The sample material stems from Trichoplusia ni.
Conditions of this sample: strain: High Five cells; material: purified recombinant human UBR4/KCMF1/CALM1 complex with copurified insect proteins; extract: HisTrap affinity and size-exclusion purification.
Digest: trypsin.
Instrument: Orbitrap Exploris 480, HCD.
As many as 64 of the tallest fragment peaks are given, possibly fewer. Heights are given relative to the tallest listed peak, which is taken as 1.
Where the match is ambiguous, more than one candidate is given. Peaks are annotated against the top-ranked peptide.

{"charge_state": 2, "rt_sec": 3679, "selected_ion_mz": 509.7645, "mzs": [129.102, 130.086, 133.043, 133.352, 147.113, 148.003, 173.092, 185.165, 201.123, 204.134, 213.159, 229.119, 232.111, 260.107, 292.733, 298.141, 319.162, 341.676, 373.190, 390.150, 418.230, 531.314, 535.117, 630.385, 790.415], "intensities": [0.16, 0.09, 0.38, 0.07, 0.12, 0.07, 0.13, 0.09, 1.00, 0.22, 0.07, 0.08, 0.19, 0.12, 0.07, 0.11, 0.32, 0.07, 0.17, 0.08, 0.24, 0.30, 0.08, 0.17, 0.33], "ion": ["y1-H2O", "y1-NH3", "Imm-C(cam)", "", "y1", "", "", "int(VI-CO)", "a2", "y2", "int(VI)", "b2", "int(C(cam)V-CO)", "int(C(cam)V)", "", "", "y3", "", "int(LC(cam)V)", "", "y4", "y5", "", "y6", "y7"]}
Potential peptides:
* DLC(cam)VIVDGK (confident, 99%)
Calculated monoisotopic mass: 1017.5165 Da
Error: -2.0 ppm
Share of listed intensity explained: 85%
Backbone bonds with an ion: 7 of 8
From protein: Uncharacterized protein LOC113491835 (LOC113491835, A0A7E5V940)
Organism: Trichoplusia ni
Stretches of unproven order: D1-L2